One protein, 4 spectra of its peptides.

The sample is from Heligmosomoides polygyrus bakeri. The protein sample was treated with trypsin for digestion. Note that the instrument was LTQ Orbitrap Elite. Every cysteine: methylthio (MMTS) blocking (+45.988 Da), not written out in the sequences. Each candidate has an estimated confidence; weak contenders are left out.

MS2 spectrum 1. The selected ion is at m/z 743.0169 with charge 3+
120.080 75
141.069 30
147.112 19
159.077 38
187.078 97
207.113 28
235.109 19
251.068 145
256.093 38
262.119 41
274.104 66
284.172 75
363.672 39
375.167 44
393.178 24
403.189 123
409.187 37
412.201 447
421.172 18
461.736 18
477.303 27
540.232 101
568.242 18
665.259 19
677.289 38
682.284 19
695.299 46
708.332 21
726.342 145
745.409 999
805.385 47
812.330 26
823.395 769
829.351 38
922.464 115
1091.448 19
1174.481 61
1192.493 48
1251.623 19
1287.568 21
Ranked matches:
1) ADSFFNFFDTIVPPTEDHK, very strong, 98%
Peak assignments:
120.08 → imm(F)
147.11 → y1
159.08 → a2
207.11 → int. SF-CO
235.11 → int. SF
256.09 → b3-H2O
262.12 → int. FN
274.10 → b3
284.17 → y2
363.67 → y6^2
393.18 → a4
409.19 → int. FFN
412.20 → y7^2
421.17 → b4
461.74 → y8^2
540.23 → int. PPTED
568.24 → b5
665.26 → b6-NH3
677.29 → int. PPTEDH
682.28 → b6
708.33 → y6-H2O
726.34 → y6
805.39 → y7-H2O
812.33 → b7-NH3
823.40 → y7
829.35 → b7
922.46 → y8
1091.45 → b9
1174.48 → b10-H2O
1192.49 → b10
1251.62 → y11
1287.57 → b11-H2O

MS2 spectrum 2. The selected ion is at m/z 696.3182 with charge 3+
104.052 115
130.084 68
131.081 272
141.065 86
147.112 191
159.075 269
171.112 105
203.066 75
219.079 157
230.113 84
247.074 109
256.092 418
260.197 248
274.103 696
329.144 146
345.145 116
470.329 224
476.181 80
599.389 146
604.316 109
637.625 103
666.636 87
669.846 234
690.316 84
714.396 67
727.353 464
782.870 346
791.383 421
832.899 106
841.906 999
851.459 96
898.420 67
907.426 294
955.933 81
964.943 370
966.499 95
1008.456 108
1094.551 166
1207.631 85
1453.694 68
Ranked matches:
1) ASDMTQDMIQDHDEPILK, very strong, 99%
Peak assignments:
104.05 → imm(M)
130.08 → y1-NH3
131.08 → a2
141.07 → b2-H2O
147.11 → y1
159.08 → b2
203.07 → int. SD
219.08 → int. DM-CO
230.11 → int. TQ
247.07 → int. DM
256.09 → b3-H2O
260.20 → y2
274.10 → b3
470.33 → y4
476.18 → int. DMTQ
604.32 → y10^2
669.85 → y11^2
690.32 → prec-H2O^3
714.40 → y6
727.35 → y12^2
782.87 → y13-NH3^2
791.38 → y13^2
832.90 → y14-H2O^2
841.91 → y14^2
851.46 → y7
898.42 → y15-H2O^2
907.43 → y15^2
955.93 → y16-H2O^2
964.94 → y16^2
966.50 → y8
1008.46 → y17^2
1094.55 → y9
1207.63 → y10
1453.69 → y12

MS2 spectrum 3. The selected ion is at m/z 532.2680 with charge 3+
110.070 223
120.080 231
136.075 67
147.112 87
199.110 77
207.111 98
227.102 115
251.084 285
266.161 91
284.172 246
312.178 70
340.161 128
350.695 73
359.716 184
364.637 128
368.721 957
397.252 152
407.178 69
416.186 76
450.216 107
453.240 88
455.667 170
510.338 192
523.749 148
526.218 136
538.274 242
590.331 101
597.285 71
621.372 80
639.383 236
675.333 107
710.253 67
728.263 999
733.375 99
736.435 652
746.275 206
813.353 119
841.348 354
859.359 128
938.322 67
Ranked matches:
1) EGGYHSDIPEILHK, very strong, 99%
Peak assignments:
110.07 → imm(H)
136.08 → imm(Y)
147.11 → y1
227.10 → int. PE
266.16 → y2-H2O
284.17 → y2
359.72 → y6-H2O^2
364.64 → b7-H2O^2
368.72 → y6^2
397.25 → y3
510.34 → y4
590.33 → int. PEILH
621.37 → y5-H2O
639.38 → y5
728.26 → b7-H2O
733.38 → y13^2
736.44 → y6
746.28 → b7
841.35 → b8-H2O
859.36 → b8

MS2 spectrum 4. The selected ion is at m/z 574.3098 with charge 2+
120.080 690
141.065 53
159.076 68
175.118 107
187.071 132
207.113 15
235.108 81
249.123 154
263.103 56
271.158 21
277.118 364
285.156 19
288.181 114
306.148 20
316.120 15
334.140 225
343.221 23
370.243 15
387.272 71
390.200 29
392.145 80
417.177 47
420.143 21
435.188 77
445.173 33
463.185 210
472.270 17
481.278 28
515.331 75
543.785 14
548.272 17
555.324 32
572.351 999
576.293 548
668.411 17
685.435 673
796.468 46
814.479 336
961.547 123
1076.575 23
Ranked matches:
1) ADFEIGQVLR, very strong, 99%
Peak assignments:
120.08 → imm(F)
159.08 → a2
175.12 → y1
187.07 → b2
235.11 → int. DF-CO
249.12 → int. FE-CO
263.10 → int. DF
277.12 → int. FE
285.16 → int. GQV
306.15 → a3
334.14 → b3
343.22 → y6^2
370.24 → y3-NH3
387.27 → y3
390.20 → int. FEI
392.15 → int. DFE
435.19 → a4
445.17 → b4-H2O
463.19 → b4
472.27 → y8-H2O^2
481.28 → y8^2
515.33 → y4
555.32 → y5-NH3
572.35 → y5
668.41 → y6-NH3
685.44 → y6
796.47 → y7-H2O
814.48 → y7
961.55 → y8
1076.58 → y9

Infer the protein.
Nucleosome assembly protein 1-like 1 (HPBE_LOCUS6698, A0A183FIH4).

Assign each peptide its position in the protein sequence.
EGGYHSDIPEILHK (14-27), ASDMTQDMIQDHDEPILK (129-146), ADSFFNFFDTIVPPTEDHK (243-261), ADFEIGQVLR (276-285).

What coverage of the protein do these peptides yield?
Covered residues: 61/325 (19%).